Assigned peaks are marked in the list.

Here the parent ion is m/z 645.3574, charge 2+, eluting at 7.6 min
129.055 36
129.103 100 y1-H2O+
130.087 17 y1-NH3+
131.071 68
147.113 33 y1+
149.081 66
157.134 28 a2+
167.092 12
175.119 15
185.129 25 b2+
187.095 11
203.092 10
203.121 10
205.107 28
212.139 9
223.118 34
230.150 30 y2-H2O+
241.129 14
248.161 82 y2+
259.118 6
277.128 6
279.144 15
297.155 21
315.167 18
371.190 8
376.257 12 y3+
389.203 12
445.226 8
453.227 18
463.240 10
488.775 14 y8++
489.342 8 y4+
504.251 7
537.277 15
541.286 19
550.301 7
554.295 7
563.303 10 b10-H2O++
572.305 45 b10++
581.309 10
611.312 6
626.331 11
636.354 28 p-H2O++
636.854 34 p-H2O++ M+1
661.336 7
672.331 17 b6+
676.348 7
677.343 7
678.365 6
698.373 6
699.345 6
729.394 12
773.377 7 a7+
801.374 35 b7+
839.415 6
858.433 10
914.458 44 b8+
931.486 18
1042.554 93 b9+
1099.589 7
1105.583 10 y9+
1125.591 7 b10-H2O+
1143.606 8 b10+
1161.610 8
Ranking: {"ALESRDELKTK": 0.99}
Formula: C54H96N16O20; Precursor mass error: +1.2 ppm; Explained intensity: 53%; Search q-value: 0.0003; Organism: Mus musculus; Measured neutral mass: 1288.700 Da

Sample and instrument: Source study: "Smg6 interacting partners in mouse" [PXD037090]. Biological source: Mus musculus. Sample details: material: testis lysate; treatment: immunoprecipitation with anti-SMG7. Digested with trypsin. Run on LTQ Orbitrap Elite, fragmented with HCD.